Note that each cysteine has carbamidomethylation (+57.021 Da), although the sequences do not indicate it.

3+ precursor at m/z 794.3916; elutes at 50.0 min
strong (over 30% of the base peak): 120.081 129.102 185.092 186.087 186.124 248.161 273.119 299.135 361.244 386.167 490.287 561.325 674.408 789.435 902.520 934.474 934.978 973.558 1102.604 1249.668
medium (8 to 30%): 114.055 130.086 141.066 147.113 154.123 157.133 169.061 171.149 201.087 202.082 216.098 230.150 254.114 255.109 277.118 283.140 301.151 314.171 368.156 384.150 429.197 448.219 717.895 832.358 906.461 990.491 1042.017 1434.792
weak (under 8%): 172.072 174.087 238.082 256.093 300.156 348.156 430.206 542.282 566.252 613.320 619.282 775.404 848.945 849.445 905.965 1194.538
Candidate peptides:
  [+42.0106]-AANSQGNFDGKFEALDLAELTK - firm, 99%
Modified residues: acetylation on the N-terminus
Molecular formula: C104H161N27O37
Precursor mass error: -0.7 ppm
Bonds covered: 20 of 21
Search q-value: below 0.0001
Taxon: Mus musculus
Measured neutral mass: 2380.153 Da
Peak labels: 147.113 y(1)+, 248.161 y(2)+, 361.244 y(3)+, 490.287 y(4)+, 561.325 y(5)+, 674.408 y(6)+, 789.435 y(7)+, 902.520 y(8)+, 973.558 y(9)+, 1102.604 y(10)+, 1249.668 y(11)+, 1434.792 y(13)+, 717.895 y(13)++, 775.404 y(14)++, 848.945 y(15)++, 905.965 y(16)++, 934.474 y(17)++, 1042.017 y(19)++, 114.055 b(1)+, 185.092 b(2)+, 299.135 b(3)+, 386.167 b(4)+, 832.358 b(8)+, 129.102 y(1)-H2O+, 130.086 y(1)-NH3+, 230.150 y(2)-H2O+, 368.156 b(4)-H2O+, 172.072 GN internal, 174.087 NS-CO internal, 186.087 AN internal, 186.124 GK internal, 201.087 EA internal, 202.082 NS internal, 216.098 SQ internal, 255.109 ANS-H2O internal, 273.119 ANS internal, 277.118 FE internal, 300.156 ALD internal, 301.151 DGK internal, 314.171 EAL internal, 348.156 FEA internal, 429.197 EALD internal, 448.219 FDGK internal, 120.081 imm. F, 849.445 y(15)++ 13C, 906.461 y(16)++ 13C, 934.978 y(17)++ 13C

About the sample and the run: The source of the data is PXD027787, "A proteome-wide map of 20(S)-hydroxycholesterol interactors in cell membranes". This sample is of Mus musculus origin. Recorded for this sample: strain: NIH3T3; material: cell lysate; extract: biotinylated 20(S)-hydroxycholesterol probe pulldown. The digest was prepared with trypsin. The experiment used HCD for fragmentation.